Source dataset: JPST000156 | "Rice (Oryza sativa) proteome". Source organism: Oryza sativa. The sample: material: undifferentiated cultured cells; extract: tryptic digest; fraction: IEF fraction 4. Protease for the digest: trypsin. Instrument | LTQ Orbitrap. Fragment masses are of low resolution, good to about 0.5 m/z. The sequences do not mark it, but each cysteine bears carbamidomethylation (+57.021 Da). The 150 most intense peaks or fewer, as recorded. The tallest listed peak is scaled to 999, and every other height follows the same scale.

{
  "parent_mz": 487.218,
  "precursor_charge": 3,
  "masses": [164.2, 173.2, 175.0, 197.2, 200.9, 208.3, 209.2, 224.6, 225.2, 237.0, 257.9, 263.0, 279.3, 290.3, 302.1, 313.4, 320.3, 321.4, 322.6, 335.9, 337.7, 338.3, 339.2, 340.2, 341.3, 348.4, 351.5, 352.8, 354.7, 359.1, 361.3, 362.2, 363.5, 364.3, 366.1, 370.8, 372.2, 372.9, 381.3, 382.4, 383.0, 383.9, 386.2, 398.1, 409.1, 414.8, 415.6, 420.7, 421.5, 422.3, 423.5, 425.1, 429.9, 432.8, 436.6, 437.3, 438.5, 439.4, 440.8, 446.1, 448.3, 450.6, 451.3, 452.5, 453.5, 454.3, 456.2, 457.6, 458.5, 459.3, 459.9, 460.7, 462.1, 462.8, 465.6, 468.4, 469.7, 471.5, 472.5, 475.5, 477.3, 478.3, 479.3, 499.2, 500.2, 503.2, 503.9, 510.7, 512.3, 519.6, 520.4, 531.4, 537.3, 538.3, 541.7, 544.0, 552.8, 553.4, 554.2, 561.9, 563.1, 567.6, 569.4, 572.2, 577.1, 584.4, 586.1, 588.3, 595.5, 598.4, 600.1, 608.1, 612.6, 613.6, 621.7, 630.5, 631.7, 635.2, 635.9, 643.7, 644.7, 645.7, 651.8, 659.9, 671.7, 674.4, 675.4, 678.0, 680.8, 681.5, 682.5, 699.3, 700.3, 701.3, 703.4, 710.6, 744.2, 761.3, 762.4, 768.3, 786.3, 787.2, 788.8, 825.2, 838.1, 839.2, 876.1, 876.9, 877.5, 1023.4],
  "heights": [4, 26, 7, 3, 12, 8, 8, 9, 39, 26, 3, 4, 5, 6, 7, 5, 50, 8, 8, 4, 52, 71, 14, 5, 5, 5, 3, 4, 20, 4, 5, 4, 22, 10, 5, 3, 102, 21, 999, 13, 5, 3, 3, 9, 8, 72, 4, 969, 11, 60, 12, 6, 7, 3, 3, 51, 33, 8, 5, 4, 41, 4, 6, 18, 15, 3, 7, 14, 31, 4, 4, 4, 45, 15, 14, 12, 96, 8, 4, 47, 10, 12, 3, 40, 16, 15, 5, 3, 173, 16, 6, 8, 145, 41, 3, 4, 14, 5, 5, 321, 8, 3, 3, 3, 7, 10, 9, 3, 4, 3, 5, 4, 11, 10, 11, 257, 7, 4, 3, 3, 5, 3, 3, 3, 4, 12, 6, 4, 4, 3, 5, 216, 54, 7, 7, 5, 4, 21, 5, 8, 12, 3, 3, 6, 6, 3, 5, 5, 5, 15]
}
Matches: {"SLHVFDSHDSCR": "99%"}
Mods: only the fixed ones
Chemical formula: C60H90N20O21S
Calculated monoisotopic mass: 1458.6310 Da
Intensity explained: 72%
Protein match: Os09g0540600 protein (Os09g0540600, Q0IZZ1)
Protein positions: 290-301
Taxon: Oryza sativa
Precursor neutral mass: 1458.632 Da
Order not fixed by the main ion series: S1-L2, F5-D6, S10-R12
Assignments: 381.3 is y6^2; 420.7 is y10^3; 561.9 is y9^2; 630.5 is y10^2; 699.3 is b6; 512.3 is y8^2; 537.3 is y4; 372.2 is y6-H2O^2; 338.3 is b3; 422.3 is y3; 700.3 is b6 13C; 337.7 is y5^2; 437.3 is b4; 538.3 is y4 13C; 173.2 is a2; 761.3 is y6; 762.4 is y6 13C